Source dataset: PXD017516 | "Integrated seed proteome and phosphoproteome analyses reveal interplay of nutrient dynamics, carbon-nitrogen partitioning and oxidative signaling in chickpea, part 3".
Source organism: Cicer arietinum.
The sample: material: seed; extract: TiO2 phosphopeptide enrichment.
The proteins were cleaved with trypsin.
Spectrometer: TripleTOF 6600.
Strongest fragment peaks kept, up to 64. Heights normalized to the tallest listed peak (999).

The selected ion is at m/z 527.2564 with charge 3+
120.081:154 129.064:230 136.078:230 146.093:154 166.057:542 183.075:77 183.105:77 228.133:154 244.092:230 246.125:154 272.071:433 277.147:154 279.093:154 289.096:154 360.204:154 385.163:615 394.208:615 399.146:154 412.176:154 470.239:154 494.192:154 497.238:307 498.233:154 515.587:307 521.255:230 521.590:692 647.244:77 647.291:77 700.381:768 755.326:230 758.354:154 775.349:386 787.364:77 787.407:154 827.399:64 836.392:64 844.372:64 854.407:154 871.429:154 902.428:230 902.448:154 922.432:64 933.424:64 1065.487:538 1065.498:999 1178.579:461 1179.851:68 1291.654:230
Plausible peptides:
  QC[Carbamidomethyl]LIYDSPDKNAR, secure
PTMs: carbamidomethylation on C2; Elemental formula: C66H106N20O23S; Theoretical neutral mass: 1578.7460 Da; Organism: Cicer arietinum; Measured neutral mass: 1578.747 Da; Order not fixed by the main ion series: Q1-C2, P8-K10, N11-R13
Ions assigned: y9 1065.50 | y6 700.38 | p-NH3+++ 521.59 | y7++ 394.21 | y10 1178.58 | b2-NH3 272.07 | b6-H2O 775.35 | immonium Y 136.08 | p-H2O+++ 521.26 | y8 902.43 | y11 1291.65 | b2 289.10 | y3 360.20 | b4-NH3 498.23 | y7 787.41